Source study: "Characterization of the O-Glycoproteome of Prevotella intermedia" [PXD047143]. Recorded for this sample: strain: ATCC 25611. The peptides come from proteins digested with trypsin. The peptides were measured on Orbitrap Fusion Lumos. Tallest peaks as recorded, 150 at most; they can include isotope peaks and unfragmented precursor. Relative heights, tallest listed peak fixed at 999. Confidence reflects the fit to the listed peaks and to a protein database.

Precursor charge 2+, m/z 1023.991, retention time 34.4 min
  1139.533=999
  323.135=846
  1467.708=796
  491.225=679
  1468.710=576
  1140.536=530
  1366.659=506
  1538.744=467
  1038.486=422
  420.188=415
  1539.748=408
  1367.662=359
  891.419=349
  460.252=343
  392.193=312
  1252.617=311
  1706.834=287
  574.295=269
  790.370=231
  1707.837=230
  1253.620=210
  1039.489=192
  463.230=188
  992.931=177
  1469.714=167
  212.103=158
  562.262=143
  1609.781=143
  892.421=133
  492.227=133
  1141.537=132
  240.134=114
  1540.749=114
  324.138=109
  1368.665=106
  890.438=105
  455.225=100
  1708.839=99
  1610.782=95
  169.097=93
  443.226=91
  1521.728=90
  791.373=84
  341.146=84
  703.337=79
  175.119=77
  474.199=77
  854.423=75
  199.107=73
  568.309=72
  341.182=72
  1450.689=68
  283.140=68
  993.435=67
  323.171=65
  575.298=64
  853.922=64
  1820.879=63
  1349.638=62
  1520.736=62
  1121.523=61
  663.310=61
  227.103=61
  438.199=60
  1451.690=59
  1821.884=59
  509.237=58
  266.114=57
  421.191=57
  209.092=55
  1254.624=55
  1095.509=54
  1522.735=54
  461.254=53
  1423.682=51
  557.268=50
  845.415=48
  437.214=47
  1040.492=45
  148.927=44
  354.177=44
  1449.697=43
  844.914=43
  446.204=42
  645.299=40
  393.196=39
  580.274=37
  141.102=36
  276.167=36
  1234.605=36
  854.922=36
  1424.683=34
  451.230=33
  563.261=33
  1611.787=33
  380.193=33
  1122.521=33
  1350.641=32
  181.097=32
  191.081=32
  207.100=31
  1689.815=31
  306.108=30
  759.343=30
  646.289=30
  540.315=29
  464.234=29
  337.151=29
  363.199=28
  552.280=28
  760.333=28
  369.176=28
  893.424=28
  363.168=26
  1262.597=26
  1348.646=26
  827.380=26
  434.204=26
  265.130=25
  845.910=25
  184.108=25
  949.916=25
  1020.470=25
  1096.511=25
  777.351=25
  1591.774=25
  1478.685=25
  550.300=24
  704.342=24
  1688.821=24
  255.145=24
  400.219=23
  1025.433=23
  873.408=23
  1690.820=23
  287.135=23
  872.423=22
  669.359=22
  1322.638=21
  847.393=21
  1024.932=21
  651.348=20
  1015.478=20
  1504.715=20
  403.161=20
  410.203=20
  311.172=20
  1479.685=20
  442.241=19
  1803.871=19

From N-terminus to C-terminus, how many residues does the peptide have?
19 amino acid residues.

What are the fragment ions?
175.12  y1 +R
276.17  y2 +T
363.20  y3 +S
460.25  y4 +P
574.30  y5 +N
703.34  y6 +E
790.37  y7 +S
891.42  y8 +T
1038.49  y9 +F
1139.53  y10 +T
1252.62  y11 +I
1366.66  y12 +N
1467.71  y13 +T
1538.74  y14 +A
1609.78  y15 +A
1706.83  y16 +P
853.92  y16^2
1820.88  y17 +N
227.10  b2 +EP
341.15  b3 +N
438.20  b4 +P
509.24  b5 +A
580.27  b6 +A
442.24  y4-18
443.23  y4-17
557.27  y5-17
873.41  y8-18
1020.47  y9-18
1121.52  y10-18
1234.61  y11-18
1348.65  y12-18
1349.64  y12-17
1449.70  y13-18
1450.69  y13-17
1520.74  y14-18
1521.73  y14-17
1591.77  y15-18
1688.82  y16-18
1689.82  y16-17
844.91  y16-18^2
845.42  y16-17^2
209.09  b2-18
323.14  b3-18
420.19  b4-18
491.23  b5-18
562.26  b6-18
663.31  b7-18
777.35  b8-18
890.44  b9-18
199.11  a2
410.20  a4
552.28  a6
1015.48  parent-17^2
141.10  internal PA-28
169.10  internal PA
184.11  internal PN-28
212.10  internal PN
240.13  internal PAA
283.14  internal NPA
287.14  internal ATN
341.18  internal PAAT
354.18  internal NPAA
380.19  internal PNPA
400.22  internal ATNI
451.23  internal PNPAA
455.23  internal PAATN
568.31  internal PAATNI
324.14  b3-18 iso1
421.19  b4-18 iso1
461.25  y4 iso1
492.23  b5-18 iso1
563.26  b6-18 iso1
575.30  y5 iso1
704.34  y6 iso1
791.37  y7 iso1
845.91  y16-17^2 iso1
854.42  y16^2 iso1
854.92  y16^2 iso2
892.42  y8 iso1
893.42  y8 iso2
1039.49  y9 iso1
1040.49  y9 iso2
1122.52  y10-18 iso1
1140.54  y10 iso1
1141.54  y10 iso2
1253.62  y11 iso1
1254.62  y11 iso2
1350.64  y12-17 iso1
1367.66  y12 iso1
1368.67  y12 iso2
1451.69  y13-17 iso1
1468.71  y13 iso1
1469.71  y13 iso2
1522.74  y14-17 iso1
1539.75  y14 iso1
1540.75  y14 iso2
1610.78  y15 iso1
1611.79  y15 iso2
1690.82  y16-17 iso1
1707.84  y16 iso1
1708.84  y16 iso2
1821.88  y17 iso1

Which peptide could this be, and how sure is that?
1. EPNPAATNITFTSENPSTR (very strong)

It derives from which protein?
Fimbrillin family protein (CLI71_02065, A0A2A6EHP1), residues 39 to 57 (not unique: other genes encoding it, 8).

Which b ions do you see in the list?
b2, b3, b4, b5 and b6.